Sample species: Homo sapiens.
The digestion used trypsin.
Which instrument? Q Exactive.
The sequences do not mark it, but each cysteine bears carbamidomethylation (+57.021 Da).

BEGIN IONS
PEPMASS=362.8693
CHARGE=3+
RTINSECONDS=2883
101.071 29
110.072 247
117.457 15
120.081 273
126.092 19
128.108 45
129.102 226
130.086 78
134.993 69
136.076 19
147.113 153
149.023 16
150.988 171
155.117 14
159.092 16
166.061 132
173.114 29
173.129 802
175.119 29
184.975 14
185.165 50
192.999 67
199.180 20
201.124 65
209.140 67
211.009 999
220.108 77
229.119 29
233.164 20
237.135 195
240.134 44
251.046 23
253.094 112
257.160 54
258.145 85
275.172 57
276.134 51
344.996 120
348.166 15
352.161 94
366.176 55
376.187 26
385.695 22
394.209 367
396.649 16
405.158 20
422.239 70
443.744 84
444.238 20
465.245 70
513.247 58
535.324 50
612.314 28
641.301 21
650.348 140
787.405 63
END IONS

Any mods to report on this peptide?
No reportable modification.

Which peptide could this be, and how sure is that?
SLVHDLFQK (prob. 0.99)

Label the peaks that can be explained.
173.129 a2 | 394.209 y6 2+ | 120.081 immonium F | 110.072 immonium H | 129.102 y1-H2O | 237.135 int. VH | 147.113 y1 | 650.348 y5 | 253.094 int. HD | 352.161 int. VHD | 258.145 y2-NH3 | 443.744 y7 2+ | 130.086 y1-NH3 | 465.245 int. LVHD | 422.239 y3 | 209.140 int. VH-CO | 201.124 b2 | 787.405 y6 | 513.247 int. HDLF | 275.172 y2 | 366.176 int. HDL | 257.160 y2-H2O | 276.134 int. FQ | 535.324 y4 | 101.071 immonium Q | 229.119 int. DL | 376.187 int. DLF | 385.695 y6-NH3 2+

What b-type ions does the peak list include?
b2.

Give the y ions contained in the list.
y1, y2, y3, y4, y5, y6 and y7.

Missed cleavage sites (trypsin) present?
None were missed.

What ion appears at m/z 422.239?
The peak at m/z 422.239 is y3: the last 3 residues (FQK), charge 1+.